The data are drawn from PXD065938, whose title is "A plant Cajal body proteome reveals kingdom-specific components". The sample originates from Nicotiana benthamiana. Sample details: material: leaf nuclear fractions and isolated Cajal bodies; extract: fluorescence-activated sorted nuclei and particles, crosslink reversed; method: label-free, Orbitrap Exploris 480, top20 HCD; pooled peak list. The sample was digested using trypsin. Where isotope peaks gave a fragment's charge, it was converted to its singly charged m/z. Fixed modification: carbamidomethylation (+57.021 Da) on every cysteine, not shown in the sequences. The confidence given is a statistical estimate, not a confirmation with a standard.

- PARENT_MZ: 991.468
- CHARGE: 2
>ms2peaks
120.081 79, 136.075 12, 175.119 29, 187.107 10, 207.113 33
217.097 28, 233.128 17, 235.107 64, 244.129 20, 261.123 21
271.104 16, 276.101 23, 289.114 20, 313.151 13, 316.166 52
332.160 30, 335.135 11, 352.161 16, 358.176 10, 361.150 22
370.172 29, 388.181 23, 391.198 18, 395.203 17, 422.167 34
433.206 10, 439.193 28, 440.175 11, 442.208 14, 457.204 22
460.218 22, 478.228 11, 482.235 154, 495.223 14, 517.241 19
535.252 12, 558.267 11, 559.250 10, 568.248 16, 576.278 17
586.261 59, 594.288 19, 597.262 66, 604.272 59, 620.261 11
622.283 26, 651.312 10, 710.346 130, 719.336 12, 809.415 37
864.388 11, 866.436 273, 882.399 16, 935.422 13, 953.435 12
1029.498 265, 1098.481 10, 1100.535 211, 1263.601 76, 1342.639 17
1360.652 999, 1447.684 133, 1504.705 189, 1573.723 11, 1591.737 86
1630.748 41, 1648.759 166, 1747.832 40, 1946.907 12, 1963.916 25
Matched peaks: 120.081 immonium F; 136.075 immonium Y; 175.119 y1; 187.107 internal SV; 207.113 a2; 217.097 b2-H2O; 233.128 internal PY-CO; 235.107 b2; 244.129 internal SVG; 261.123 internal PY; 289.114 internal GSGS; 316.166 b3-H2O; 332.160 internal PYA; 391.198 b4; 395.203 y3; 460.218 b5-H2O; 478.228 b5; 482.235 y4; 495.223 internal PYAY; 517.241 b6-H2O; 535.252 b6; 594.288 a7; 597.262 y5; 604.272 b7-H2O; 622.283 b7; 651.312 internal PYAYGV; 710.346 y6; 719.336 b8; 809.415 y7; 864.388 b9-H2O; 866.436 y8; 882.399 b9; 935.422 b10-H2O; 953.435 b10; 1029.498 y9; 1098.481 b11-H2O; 1100.535 y10; 1263.601 y11; 1342.639 y12-H2O; 1360.652 y12; 1447.684 y13; 1504.705 y14; 1573.723 y15-H2O; 1591.737 y15; 1630.748 y16-H2O; 1648.759 y16; 1747.832 y17
Potential peptides:
1. FSVGSGSPYAYGVLDSGYR, probability 99%
Modified residues: none | Matched intensity: 89% | Backbone bonds with an ion: 16 of 18 | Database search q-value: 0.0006 | Stretches of unproven order: F1-S2, G17-Y18